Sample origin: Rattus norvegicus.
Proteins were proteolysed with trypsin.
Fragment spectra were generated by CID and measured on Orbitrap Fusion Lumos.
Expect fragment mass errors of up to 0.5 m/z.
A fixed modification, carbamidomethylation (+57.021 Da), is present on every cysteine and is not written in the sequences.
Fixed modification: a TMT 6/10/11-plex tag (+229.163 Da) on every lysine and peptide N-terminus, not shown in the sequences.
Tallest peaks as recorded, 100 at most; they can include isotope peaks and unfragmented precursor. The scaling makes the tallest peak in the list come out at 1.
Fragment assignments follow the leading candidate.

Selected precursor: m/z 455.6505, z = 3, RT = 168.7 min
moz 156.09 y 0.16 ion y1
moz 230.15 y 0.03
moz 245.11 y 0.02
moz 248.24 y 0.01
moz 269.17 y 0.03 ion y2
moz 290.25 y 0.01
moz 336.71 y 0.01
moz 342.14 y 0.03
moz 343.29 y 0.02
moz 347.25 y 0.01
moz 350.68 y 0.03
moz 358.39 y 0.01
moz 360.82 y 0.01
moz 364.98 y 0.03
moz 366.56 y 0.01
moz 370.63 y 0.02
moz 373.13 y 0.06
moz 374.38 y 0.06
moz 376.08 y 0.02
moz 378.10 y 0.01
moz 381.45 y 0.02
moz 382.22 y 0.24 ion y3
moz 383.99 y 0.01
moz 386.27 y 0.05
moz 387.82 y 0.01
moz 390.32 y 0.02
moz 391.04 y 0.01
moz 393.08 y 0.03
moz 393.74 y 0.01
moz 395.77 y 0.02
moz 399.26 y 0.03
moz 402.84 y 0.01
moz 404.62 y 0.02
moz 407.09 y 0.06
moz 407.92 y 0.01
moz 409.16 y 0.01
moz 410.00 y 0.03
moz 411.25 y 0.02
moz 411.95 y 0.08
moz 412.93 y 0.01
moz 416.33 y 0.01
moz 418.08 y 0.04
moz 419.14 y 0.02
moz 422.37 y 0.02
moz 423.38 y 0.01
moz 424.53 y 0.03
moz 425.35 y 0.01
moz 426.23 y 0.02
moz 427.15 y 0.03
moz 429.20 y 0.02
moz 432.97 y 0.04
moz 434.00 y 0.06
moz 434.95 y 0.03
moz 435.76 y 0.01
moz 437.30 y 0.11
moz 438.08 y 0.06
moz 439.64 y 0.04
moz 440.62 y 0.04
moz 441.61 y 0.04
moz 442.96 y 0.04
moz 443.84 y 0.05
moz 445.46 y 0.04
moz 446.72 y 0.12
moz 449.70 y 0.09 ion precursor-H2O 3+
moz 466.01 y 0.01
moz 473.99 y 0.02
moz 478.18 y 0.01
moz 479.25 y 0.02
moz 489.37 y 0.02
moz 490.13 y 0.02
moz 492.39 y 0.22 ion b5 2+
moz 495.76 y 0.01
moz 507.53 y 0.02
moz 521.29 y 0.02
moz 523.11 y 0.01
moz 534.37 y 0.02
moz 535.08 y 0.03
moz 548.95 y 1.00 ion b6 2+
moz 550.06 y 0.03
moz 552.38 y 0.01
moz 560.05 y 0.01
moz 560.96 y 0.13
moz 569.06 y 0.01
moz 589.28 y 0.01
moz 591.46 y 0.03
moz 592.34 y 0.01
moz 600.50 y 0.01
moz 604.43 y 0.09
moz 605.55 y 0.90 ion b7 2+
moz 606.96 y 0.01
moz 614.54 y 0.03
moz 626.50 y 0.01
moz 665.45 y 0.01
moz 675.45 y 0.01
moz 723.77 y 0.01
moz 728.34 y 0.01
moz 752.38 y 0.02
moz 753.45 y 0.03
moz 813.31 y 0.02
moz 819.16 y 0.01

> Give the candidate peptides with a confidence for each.
KLLVALLH (strong)

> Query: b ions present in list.
b5, b6 and b7.